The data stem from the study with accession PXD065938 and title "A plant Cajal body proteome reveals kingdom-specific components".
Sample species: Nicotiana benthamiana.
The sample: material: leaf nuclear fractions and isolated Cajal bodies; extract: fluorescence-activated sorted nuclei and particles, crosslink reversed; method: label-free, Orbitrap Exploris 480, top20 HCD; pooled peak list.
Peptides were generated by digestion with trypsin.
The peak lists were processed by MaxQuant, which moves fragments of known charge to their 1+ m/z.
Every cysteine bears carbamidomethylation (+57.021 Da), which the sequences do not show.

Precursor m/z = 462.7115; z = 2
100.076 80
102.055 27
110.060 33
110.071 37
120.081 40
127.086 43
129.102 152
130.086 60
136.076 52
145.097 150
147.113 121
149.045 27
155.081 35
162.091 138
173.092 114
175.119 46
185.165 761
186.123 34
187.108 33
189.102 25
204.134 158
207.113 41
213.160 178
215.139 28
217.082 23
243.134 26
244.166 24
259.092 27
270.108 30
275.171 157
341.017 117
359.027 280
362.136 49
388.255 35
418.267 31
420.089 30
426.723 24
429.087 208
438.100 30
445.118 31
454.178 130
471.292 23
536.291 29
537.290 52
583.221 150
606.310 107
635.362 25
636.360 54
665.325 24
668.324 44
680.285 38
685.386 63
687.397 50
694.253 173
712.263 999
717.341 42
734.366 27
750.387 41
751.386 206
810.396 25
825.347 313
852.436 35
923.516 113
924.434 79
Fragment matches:
- y(5), 712.26
- a(2), 185.17
- y(6), 825.35
- b(2), 213.16
- y(5)-H2O, 694.25
- y(1)-H2O, 129.10
- y(4), 583.22
- y(3), 454.18
- y(1), 147.11
- y(1)-NH3, 130.09
- LE-CO internal, 215.14
- EE internal, 259.09
- E immonium, 102.06
- LE internal, 243.13
Proposed sequence: VLEEM(+15.99)CK
Estimated probability: 99%
Mods: oxidation on M5 | Formula: C37H65N9O14S2 | Calculated mass: 923.4092 Da | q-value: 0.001 | Neutral mass: 923.408 Da | Residues the ladder does not order: M5-C6